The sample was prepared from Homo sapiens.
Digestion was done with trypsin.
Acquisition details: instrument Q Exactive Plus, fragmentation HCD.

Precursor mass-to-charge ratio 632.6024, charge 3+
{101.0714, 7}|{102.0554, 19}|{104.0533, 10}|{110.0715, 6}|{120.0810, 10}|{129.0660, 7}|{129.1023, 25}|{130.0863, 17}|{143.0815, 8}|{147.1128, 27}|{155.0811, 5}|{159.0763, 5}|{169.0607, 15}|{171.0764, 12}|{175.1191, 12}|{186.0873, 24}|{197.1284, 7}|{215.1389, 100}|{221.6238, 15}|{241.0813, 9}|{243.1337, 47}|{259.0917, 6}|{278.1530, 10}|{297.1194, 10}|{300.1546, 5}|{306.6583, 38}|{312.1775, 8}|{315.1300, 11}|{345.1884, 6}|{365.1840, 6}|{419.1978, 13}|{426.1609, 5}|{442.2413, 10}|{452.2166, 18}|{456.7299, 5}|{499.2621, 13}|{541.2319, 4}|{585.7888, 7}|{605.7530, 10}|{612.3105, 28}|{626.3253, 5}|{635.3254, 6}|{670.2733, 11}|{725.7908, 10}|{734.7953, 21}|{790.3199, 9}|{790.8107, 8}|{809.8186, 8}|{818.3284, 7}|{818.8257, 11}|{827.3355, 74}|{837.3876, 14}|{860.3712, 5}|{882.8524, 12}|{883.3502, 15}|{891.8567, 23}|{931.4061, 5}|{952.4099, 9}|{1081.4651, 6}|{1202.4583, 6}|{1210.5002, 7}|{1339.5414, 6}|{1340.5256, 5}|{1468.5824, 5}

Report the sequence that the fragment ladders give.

Taking the precursor at m/z 632.6024 with its charge of 3+, we get a neutral mass of 1894.785 Da.

The y series goes from the C-terminus, and its starting value is water plus a proton (19.018):
y1 147.1128: +128.0950 = K
y2 278.1530: +131.0402 = M
y3 365.1840: +87.0310 = S
y4 452.2166: +87.0326 = S
y? 837.3876: +385.1710 = an open gap
y? 952.4099: +115.0223 = D
y? 1081.4651: +129.0552 = E
y? 1210.5002: +129.0351 = E
y? 1339.5414: +129.0412 = E
y? 1468.5824: +129.0410 = E
Intact peptide (MH+) less the final y ion: 427.21 = an open gap

b series from the N-terminal end, starting value H+ (1.007):
b2 243.1337: +242.1264 = a mass that would fit E + L/I, or K + N
b3 300.1546: +57.0209 = G

Given the precursor mass, the b ion at 300.1546 and the y ion at 1468.5824 break bonds that are 128.06 apart: Q

Partial sequence: [gap 242.1264]GQEEEED[gap 385.1710]SSMK.

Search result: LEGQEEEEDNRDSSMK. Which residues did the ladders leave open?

242.1264 = LE (calculated 242.127)
385.1710 = NRD (calculated 385.171)
The whole peptide comes to 1894.785 Da, against 1894.785 measured.

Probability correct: 0.99
Fragment ions: 101.07 Imm-Q | 102.06 Imm-E | 104.05 Imm-M | 129.10 y1-H2O | 130.09 y1-NH3 | 147.11 y1 | 186.09 GQ internal | 215.14 a2 | 241.08 EE-H2O internal | 243.13 b2 | 259.09 EE internal | 278.15 y2 | 297.12 EGQ-H2O internal | 300.15 b3 | 315.13 EGQ internal | 365.18 y3 | 419.20 y7(2+) | 452.22 y4 | 541.23 y9(2+) | 605.75 y10(2+) | 670.27 y11(2+) | 725.79 y12-H2O(2+) | 734.80 y12(2+) | 809.82 b14(2+) | 818.33 y14-H2O(2+) | 818.83 y14-NH3(2+) | 827.34 y14(2+) | 837.39 y7 | 882.85 y15-H2O(2+) | 883.35 y15-NH3(2+) | 891.86 y15(2+) | 952.41 y8 | 1081.47 y9 | 1210.50 y10 | 1339.54 y11 | 1468.58 y12